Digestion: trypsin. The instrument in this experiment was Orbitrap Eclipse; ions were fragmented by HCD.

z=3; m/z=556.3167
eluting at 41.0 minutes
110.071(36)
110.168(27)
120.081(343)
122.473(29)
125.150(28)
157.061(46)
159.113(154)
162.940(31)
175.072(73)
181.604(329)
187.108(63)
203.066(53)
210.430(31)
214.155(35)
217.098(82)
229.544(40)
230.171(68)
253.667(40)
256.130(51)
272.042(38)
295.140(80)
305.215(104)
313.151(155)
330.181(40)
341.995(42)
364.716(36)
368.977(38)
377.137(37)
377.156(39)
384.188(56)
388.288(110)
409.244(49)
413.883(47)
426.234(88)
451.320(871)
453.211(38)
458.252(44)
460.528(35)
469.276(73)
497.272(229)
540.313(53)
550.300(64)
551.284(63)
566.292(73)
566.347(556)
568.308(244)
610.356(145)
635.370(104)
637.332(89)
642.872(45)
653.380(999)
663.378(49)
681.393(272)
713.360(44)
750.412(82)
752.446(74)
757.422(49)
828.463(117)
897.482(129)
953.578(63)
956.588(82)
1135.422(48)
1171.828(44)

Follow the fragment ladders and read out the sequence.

The precursor has m/z 556.3167 and charge 3+, which gives a neutral mass of 1665.928 Da.

y series, reading in from the C-terminus, initial value water plus a proton (19.018):
y1 451.320: +432.302 = K(+304.21)
y2 566.347: +115.027 = D
y3 653.380: +87.033 = S
y4 752.446: +99.066 = V
Interval from the last y ion to the full peptide (MH+): 914.49 = a gap, not read here

Reading the b ions from the N-terminus, with a proton (1.007) as the start:
b(n) 256.130: +255.123 = a gap, not read here
b(n) 384.188: +128.058 = Q
b(n) 497.272: +113.084 = L/I
b(n) 568.308: +71.036 = A
b(n) 681.393: +113.085 = L/I
b(n) 828.463: +147.070 = F

Between the cleavages of b 828.463 and y 752.446, by the precursor mass: 87.03 = S

Combined: [gap 255.123]QLALFSVSDK[TMTpro]. These steps give only the mass of each gap. L = Leu or Ile.

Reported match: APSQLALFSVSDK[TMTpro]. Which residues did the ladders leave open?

255.123 = APS (calculated 255.122)
The peptide's calculated mass is 1665.926 Da.

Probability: 99%
Annotated peaks: F immonium at 120.081, SV-CO internal at 159.113, SD-CO internal at 175.072, SV internal at 187.108, SD internal at 203.066, b3+ at 256.130, PSQ-H2O internal at 295.140, intact tag at 305.215, PSQ internal at 313.151, b4+ at 384.188, PSQL internal at 426.234, y1+ at 451.320, a5+ at 469.276, b5+ at 497.272, a6+ at 540.313, b6-H2O+ at 550.300, b6-NH3+ at 551.284, y2+ at 566.347, b6+ at 568.308, PSQLAL internal at 610.356, y3-H2O+ at 635.370, y3+ at 653.380, b7-H2O+ at 663.378, b7+ at 681.393, y4+ at 752.446, b8+ at 828.463, b9-H2O+ at 897.482